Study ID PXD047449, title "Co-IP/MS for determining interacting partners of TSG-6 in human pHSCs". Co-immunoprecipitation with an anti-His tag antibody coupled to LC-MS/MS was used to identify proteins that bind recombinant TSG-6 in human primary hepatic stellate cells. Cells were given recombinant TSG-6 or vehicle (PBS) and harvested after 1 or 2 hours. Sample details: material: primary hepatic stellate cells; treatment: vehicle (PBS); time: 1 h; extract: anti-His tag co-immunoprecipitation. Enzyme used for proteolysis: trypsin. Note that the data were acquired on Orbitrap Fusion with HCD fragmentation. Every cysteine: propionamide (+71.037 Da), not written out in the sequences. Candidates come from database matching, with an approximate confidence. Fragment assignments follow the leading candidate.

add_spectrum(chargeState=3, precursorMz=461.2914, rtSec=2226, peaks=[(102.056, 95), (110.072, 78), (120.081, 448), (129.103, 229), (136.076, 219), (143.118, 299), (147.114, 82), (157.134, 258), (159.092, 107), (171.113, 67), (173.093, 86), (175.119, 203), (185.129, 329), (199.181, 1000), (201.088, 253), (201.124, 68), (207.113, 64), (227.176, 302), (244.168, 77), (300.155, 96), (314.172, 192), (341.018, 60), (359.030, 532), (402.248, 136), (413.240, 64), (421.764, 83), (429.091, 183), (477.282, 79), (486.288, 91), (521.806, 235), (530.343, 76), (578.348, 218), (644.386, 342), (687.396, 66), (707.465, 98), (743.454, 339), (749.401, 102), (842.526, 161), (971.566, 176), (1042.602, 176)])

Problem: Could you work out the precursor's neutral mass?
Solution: 1380.852 Da, found by subtracting 1.00728 from the m/z and multiplying the difference by 3.

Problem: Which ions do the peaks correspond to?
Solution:
y1 +R 175.12
y3 +IN 402.25
y4 +K 530.34
y5 +N 644.39
y6 +V 743.45
y7 +V 842.53
y7^2+ 421.76
y8 +E 971.57
y8^2+ 486.29
y9 +A 1042.60
y9^2+ 521.81
y10^2+ +I 578.35
b2 +II 227.18
y8-H2O^2+ 477.28
a2 199.18
int. IA-CO 157.13
int. AE-CO 173.09
int. IA 185.13
int. AE 201.09
int. AEV 300.16
int. IAE 314.17
int. IAEV 413.24
immonium E 102.06

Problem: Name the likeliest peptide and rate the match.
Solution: IIIAEVVNKINR - high

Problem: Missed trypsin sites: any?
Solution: 1 altogether: after K9.

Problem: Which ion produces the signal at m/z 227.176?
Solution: m/z 227.176 corresponds to b2, i.e. the first 2 residues (II), charge 1+.

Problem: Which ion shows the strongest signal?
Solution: The ion a2 accounts for m/z 199.181: the first 2 residues (II), charge 1+, minus CO.

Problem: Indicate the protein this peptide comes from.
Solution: Unconventional myosin-Ib (MYO1B, O43795), residues 987 to 998.